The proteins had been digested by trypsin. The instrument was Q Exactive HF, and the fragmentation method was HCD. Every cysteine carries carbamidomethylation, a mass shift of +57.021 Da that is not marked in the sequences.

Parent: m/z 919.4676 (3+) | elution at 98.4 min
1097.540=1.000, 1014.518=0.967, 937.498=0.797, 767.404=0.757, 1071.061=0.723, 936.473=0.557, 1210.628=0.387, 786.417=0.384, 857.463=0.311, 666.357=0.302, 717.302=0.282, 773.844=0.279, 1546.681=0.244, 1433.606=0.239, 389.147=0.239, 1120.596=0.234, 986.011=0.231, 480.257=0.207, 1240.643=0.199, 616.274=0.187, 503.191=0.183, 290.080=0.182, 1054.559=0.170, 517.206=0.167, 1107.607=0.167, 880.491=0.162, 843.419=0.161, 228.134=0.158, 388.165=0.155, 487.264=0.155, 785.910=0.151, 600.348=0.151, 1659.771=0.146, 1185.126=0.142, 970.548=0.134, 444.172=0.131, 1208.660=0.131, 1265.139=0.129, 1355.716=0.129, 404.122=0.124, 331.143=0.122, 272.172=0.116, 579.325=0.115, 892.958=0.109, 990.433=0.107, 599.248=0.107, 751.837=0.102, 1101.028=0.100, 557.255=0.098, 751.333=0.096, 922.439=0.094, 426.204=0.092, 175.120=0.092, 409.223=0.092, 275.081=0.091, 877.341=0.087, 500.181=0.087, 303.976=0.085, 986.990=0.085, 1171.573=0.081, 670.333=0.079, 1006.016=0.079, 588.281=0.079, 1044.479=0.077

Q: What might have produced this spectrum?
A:
  LNCEVLGVSVDSQFTHLAWINTPR - firm

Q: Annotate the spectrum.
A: 175.120: y1; 228.134: b2; 272.172: y2; 275.081: internal-NC; 290.080: internal-CE; 388.165: b3; 389.147: internal-CEV; 404.122: internal-NCE; 487.264: y4; 500.181: b4-NH3; 503.191: internal-NCEV; 517.206: b4; 588.281: a5; 599.248: b5-NH3; 600.348: y5; 616.274: b5; 785.910: y13++; 786.417: y6; 843.419: y14++; 857.463: y7; 892.958: y15++; 936.473: y16++; 970.548: y8; 986.011: y17++; 1006.016: y18-NH3++; 1014.518: y18++; 1071.061: y19++; 1107.607: y9; 1120.596: y20++; 1185.126: y21++; 1208.660: y10; 1265.139: y22++; 1355.716: y11